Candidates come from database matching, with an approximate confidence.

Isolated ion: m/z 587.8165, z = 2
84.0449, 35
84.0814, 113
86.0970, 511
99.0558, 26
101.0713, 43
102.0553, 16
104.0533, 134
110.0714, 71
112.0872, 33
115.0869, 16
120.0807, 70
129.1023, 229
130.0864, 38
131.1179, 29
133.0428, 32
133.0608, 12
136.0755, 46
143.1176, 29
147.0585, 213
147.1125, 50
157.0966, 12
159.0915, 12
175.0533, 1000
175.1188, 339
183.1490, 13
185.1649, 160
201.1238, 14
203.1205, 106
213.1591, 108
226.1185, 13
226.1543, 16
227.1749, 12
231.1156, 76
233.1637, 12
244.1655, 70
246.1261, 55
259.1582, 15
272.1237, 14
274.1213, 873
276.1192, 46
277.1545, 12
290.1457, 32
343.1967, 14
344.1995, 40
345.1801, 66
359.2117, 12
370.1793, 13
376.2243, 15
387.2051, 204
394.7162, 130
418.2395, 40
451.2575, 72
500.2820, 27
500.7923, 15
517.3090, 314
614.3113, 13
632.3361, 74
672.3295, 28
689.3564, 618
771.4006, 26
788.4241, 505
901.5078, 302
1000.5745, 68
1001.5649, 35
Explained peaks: 175.1188 [y1], 290.1457 [y2], 418.2395 [y3], 517.3090 [y4], 632.3361 [y5], 689.3564 [y6], 345.1801 [y6++], 788.4241 [y7], 394.7162 [y7++], 901.5078 [y8], 451.2575 [y8++], 1000.5745 [y9], 500.7923 [y9++], 175.0533 [b1], 274.1213 [b2], 387.2051 [b3], 500.2820 [y4-NH3], 672.3295 [y6-NH3], 771.4006 [y7-NH3], 147.0585 [a1], 246.1261 [a2], 359.2117 [a3], 129.1023 [internal VG-CO], 157.0966 [internal VG], 185.1649 [internal VL-CO], 213.1591 [internal VL], 272.1237 [internal VGD], 343.1967 [internal DVK], 84.0814 [imm(K-NH3)], 86.0970 [imm(L/I)], 104.0533 [imm(M)], 112.0872 [imm(R-NH3)]
Call: (+43.01)-MVLVGDVKDR (99%)
Formula: C49H87N15O16S | Theoretical neutral mass: 1173.6176 Da | Explained intensity: 86% | Backbone bonds with an ion: 9 of 9 | Neutral mass: 1173.618 Da | Residues whose order the peaks leave open: none

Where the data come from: The origin of the sample is Homo sapiens. Sample details: material: lung tissue; clinical group: lung squamous cell carcinoma tumor; method: label-free LC-MS/MS, Q Exactive, basic reversed-phase fractionation; fraction: bRPLC fraction 11. The peptides come from proteins digested with trypsin. Which fragmentation method? HCD.